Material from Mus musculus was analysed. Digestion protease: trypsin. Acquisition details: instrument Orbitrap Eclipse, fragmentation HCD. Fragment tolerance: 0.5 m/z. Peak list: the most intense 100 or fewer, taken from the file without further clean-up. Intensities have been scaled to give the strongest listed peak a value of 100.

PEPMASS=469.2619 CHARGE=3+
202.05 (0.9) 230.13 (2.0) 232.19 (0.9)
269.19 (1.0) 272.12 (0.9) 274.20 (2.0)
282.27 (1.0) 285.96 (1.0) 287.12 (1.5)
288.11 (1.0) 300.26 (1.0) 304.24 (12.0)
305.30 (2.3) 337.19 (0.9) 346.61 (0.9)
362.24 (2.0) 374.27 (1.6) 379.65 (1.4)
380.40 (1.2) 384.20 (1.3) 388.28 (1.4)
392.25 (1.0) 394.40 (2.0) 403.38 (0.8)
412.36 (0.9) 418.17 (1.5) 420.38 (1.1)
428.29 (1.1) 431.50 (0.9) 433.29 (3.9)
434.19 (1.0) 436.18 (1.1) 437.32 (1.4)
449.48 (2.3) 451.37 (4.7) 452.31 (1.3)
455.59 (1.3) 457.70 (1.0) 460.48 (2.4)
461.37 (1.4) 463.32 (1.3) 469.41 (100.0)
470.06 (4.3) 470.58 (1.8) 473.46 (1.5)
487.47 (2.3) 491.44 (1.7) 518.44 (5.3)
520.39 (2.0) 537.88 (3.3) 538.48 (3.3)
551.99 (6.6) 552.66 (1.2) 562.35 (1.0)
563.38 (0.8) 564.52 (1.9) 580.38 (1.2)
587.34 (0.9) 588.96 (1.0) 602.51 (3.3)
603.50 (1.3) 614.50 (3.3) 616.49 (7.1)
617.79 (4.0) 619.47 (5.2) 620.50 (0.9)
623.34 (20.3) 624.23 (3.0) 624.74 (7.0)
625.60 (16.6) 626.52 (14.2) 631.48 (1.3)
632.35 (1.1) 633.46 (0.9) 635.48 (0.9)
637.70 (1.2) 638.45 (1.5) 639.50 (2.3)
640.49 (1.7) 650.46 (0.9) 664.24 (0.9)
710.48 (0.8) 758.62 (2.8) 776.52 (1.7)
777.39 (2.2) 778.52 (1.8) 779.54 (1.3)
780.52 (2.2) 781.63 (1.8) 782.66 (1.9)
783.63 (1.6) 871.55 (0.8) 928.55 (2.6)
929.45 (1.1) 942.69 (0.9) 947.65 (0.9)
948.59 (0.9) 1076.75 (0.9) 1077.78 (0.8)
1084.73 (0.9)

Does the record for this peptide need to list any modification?
Yes, the following: a TMTpro tag on the N-terminus.

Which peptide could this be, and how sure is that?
{"(+304.21)-GVGLRGEEER": 0.99}

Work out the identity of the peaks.
304.24 = y2; 433.29 = y3; 562.35 = y4; 619.47 = y5; 388.28 = y6^2+; 473.46 = y8^2+; 362.24 = b1; 518.44 = b3; 631.48 = b4; 394.40 = b5^2+; 487.47 = b7^2+; 551.99 = b8^2+; 616.49 = b9^2+; 928.55 = y8-NH3; 434.19 = y3 isotope; 620.50 = y5 isotope; 929.45 = y8-NH3 isotope

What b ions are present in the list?
b1, b3, b4, b5, b7, b8 and b9.